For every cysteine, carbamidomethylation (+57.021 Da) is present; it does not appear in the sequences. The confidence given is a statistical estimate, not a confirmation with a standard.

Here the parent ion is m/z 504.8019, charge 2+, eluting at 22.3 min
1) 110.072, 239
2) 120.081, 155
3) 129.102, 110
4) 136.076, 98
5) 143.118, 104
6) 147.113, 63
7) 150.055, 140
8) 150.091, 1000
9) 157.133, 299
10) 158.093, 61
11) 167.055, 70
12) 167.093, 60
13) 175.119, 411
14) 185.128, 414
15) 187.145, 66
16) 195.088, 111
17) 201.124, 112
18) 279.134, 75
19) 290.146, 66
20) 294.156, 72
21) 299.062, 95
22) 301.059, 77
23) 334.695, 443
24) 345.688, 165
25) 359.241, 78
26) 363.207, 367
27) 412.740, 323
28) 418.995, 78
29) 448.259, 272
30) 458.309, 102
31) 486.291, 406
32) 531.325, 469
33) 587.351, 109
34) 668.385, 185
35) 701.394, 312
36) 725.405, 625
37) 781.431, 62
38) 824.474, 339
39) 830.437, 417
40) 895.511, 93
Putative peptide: IAVGHGVTVR [0.99]
Molecular formula: C44H77N15O12 | Precursor error: +1.6 ppm | Protein match: Long-chain-fatty-acid--AMP ligase FadD32 (fadD32, O53580) | Residues: 582-591 | Species: Mycobacterium tuberculosis | Neutral mass: 1007.589 Da | Order not fixed by the main ion series: G6-V9
Annotated peaks: 725.405 -> y7, 531.325 -> y5, 334.695 -> y6^2, 185.128 -> b2, 175.119 -> y1, 363.207 -> y7^2, 824.474 -> y8, 412.740 -> y8^2, 157.133 -> a2, 448.259 -> y9^2, 110.072 -> imm(H), 668.385 -> y6, 201.124 -> int(VT), 195.088 -> int(GH), 895.511 -> y9, 294.156 -> int(VGH), 158.093 -> y1-NH3, 167.093 -> int(GH-CO)

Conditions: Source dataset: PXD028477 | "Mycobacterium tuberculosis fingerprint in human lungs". The study covers Homo sapiens and Mycobacterium tuberculosis H37Rv. Experimental condition: material: exhaled breath condensate; extract: total protein, trypsin digest. Digestion protease: trypsin. Analysis was carried out on Q Exactive HF-X.